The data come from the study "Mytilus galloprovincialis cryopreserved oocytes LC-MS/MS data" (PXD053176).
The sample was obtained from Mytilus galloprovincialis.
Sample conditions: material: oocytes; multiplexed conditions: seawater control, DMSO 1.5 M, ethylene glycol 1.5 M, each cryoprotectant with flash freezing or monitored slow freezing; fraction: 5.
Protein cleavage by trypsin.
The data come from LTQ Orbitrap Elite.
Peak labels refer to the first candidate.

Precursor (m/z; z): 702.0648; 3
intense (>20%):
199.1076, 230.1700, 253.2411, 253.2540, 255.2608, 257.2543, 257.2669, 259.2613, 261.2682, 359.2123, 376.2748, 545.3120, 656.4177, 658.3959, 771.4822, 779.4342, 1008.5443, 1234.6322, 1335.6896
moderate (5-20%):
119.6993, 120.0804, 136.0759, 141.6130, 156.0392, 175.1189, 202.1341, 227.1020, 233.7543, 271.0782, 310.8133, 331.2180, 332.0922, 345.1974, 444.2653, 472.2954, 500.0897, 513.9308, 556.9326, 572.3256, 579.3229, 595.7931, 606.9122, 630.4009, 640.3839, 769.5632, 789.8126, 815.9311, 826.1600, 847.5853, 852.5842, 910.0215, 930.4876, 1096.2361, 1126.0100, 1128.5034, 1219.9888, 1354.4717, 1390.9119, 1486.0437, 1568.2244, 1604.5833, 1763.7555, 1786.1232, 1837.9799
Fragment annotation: 120.0804 -> imm. F, 175.1189 -> y_1, 230.1700 -> whole tag, 345.1974 -> b_1, 444.2653 -> b_2, 545.3120 -> b_3, 579.3229 -> y_5, 630.4009 -> a_4, 640.3839 -> b_4-H2O, 658.3959 -> b_4, 771.4822 -> b_5, 779.4342 -> y_7, 1008.5443 -> y_9, 1234.6322 -> y_11
Best hit: (tmt)-DVTLLVPEQTTVGSFIR
Confidence: confident
Modifications: a TMT 6/10/11-plex tag on the N-terminus
Formula: C92[13C]4H159N22[15N]O29
Monoisotopic mass: 2103.1779 Da
Mass error: -2.5 ppm
Bonds covered: 10 of 16
Protein: Apyrase (MGAL_10B058725, A0A8B6DSD2)
Protein positions: 18-34
Taxon: Mytilus galloprovincialis
Order taken from the database: P7-E8, Q9-T10, T11-V12, G13-I16